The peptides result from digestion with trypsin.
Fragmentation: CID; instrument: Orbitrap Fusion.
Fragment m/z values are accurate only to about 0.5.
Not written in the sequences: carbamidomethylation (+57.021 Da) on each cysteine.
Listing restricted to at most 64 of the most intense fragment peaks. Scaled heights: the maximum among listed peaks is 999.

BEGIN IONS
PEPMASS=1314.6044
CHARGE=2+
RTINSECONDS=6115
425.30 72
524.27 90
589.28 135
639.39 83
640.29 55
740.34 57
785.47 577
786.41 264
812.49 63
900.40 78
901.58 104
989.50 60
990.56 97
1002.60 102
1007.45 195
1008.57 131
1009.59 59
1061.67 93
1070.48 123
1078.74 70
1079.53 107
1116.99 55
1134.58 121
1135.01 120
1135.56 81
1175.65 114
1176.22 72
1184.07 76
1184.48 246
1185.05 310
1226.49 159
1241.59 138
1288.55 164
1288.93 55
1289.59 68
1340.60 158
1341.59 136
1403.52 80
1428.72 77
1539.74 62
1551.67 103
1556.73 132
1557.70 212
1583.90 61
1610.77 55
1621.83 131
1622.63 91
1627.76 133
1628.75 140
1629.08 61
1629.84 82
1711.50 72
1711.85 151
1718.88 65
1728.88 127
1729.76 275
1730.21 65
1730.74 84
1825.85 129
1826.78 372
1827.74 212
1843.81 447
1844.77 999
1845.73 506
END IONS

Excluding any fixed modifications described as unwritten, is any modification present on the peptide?
No, there is none to report.

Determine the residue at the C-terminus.
It is glutamate (E).

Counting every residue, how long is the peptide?
The peptide has 24 residues.

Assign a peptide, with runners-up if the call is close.
EMPVHISNVAFDSEATDPVVEVNE (99%)

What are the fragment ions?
[(785.47, "y_7"), (1843.81, "b_17"), (1826.78, "b_17-NH3"), (1185.05, "y_22 2+"), (786.41, "y_7 isotope"), (1827.74, "b_17-NH3 isotope"), (1007.45, "b_9"), (1288.55, "y_12"), (1340.60, "b_12"), (1711.85, "b_16-NH3"), (1628.75, "b_15 isotope"), (1341.59, "b_12 isotope"), (589.28, "y_5"), (1627.76, "b_15"), (1556.73, "b_14"), (1008.57, "b_9 isotope"), (1621.83, "y_15"), (1825.85, "b_17-H2O"), (1728.88, "b_16"), (1134.58, "b_21 2+"), (990.56, "b_9-NH3"), (1403.52, "y_13"), (900.40, "y_8"), (1184.07, "b_22 2+"), (1539.74, "b_14-NH3"), (989.50, "b_9-H2O"), (1610.77, "b_15-NH3")]

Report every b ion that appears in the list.
b9, b12, b14, b15, b16, b17, b21 and b22.